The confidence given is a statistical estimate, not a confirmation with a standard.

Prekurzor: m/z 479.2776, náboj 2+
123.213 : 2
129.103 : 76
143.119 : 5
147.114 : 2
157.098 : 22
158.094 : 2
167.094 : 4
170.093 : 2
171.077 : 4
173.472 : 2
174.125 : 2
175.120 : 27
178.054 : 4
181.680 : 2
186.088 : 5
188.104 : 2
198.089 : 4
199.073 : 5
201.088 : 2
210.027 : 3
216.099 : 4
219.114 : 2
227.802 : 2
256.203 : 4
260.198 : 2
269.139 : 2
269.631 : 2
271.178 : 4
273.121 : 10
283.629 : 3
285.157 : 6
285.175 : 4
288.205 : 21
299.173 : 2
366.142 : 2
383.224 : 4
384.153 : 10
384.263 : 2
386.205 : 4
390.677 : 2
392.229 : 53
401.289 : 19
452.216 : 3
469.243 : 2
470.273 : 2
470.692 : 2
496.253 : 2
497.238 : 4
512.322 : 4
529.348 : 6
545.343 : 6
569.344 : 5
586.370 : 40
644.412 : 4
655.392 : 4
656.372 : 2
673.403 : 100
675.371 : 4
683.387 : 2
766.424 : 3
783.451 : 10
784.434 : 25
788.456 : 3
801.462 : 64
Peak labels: 175.120: y1+; 288.205: y2+; 401.289: y3+; 529.348: y4+; 586.370: y5+; 673.403: y6+; 801.462: y7+; 157.098: b2+; 285.157: b3+; 158.094: y1-NH3+; 271.178: y2-NH3+; 384.263: y3-NH3+; 512.322: y4-NH3+; 569.344: y5-NH3+; 285.175: y5-NH3++; 655.392: y6-H2O+; 656.372: y6-NH3+; 784.434: y7-NH3+; 392.229: y7-H2O++; 129.103: a2+; 470.273: parent-H2O++; 186.088: int(GQ); 188.104: int(QS-CO); 198.089: int(QS-H2O); 216.099: int(QS); 273.121: int(QSG); 299.173: int(GQI); 386.205: int(SGQI)
ID: GVQSGQIIR
Est. probability: 0.99
Formula: C40H72N14O13; Precursor mass error: +0.3 ppm; Bond coverage: 7 of 8; Protein's organism: Kuenenia stuttgartiensis; Residues the ladder does not order: G1-V2

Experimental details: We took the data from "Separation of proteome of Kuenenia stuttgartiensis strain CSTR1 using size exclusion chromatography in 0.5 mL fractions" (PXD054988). Species: Candidatus Kuenenia stuttgartensis. Sample details: run type: fraction series; strain: CSTR1; material: cell extract; extract: size exclusion fraction F18 (0.5 mL); fraction: F18. Protein cleavage by trypsin. The spectra come from Orbitrap Fusion, and fragmentation was by HCD.